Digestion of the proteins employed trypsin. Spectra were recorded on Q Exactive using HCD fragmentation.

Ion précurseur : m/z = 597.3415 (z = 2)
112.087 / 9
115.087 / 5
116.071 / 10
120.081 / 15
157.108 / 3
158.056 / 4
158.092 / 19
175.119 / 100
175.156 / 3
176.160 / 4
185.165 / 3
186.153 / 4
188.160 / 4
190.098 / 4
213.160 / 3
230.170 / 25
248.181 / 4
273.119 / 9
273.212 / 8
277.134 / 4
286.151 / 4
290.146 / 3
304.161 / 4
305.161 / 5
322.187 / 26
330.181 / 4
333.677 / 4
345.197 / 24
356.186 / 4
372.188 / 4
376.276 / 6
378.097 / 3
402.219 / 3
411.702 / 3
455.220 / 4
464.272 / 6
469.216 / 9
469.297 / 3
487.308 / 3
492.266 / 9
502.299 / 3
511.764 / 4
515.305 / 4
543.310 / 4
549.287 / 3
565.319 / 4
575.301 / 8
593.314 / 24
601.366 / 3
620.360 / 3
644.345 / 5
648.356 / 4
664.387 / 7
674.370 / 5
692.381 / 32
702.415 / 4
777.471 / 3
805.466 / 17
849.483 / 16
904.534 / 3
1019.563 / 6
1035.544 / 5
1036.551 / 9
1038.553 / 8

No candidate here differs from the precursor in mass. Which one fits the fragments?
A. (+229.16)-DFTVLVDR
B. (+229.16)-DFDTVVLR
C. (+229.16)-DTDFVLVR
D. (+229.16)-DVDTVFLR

Option: A; peptide: (+229.16)-DFTVLVDR.

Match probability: 0.99
Peak identities: immonium R-NH3 112.087 | immonium F 120.081 | y_1-H2O 157.108 | y_1-NH3 158.092 | y_1 175.119 | internal VL-CO 185.165 | internal VL 213.160 | intact tag 230.170 | y_2-NH3 273.119 | y_2 290.146 | b_1 345.197 | y_3-NH3 372.188 | a_2 464.272 | b_2 492.266 | y_4 502.299 | a_3 565.319 | b_3-H2O 575.301 | b_3 593.314 | y_5 601.366 | a_4 664.387 | b_4-H2O 674.370 | b_4 692.381 | y_6 702.415 | a_5 777.471 | b_5 805.466 | y_7 849.483 | b_6 904.534 | b_7 1019.563